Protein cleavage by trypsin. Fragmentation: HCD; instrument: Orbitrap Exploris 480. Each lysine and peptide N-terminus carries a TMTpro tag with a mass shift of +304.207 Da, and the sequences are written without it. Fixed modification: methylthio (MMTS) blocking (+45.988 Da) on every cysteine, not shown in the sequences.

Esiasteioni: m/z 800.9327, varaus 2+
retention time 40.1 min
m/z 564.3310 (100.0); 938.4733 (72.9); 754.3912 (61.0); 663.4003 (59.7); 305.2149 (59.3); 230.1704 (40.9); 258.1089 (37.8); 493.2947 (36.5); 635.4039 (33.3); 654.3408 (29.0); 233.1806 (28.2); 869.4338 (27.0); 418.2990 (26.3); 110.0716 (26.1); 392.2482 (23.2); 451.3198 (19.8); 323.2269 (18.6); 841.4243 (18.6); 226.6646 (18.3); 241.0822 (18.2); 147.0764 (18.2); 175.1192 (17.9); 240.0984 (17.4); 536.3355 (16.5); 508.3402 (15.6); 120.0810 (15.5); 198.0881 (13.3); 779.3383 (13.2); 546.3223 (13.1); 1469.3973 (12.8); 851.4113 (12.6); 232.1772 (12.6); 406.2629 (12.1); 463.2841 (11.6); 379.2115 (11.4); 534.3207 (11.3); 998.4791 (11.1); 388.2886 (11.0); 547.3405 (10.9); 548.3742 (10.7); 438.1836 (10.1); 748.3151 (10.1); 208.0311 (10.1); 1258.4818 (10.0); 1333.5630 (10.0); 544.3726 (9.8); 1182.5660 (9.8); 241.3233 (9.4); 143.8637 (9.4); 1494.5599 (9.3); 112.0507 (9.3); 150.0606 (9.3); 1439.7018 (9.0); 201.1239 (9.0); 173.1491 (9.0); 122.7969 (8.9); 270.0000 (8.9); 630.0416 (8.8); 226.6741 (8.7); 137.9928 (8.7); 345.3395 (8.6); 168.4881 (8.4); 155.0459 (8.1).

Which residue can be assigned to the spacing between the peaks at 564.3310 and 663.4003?
The spacing comes out at 99.0693. That corresponds to valine (V), residue mass 99.0684.

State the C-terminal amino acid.
Lysine, i.e. K.

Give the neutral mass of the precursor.
1599.851 Da = 2 × (m/z − 1.00728).

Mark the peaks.
| m/z | ion |
|---|---|
| 451.3198 | y1 |
| 508.3402 | y2 |
| 754.3912 | y4 |
| 841.4243 | y5 |
| 938.4733 | y6 |
| 406.2629 | b1 |
| 493.2947 | b2 |
| 564.3310 | b3 |
| 663.4003 | b4 |
| 546.3223 | b3-H2O |
| 536.3355 | a3 |
| 635.4039 | a4 |
| 305.2149 | intact tag |

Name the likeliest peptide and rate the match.
* TSAVPSPCGK (0.99)

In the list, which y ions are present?
y1, y2, y4, y5 and y6.

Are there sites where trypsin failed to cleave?
No site was missed.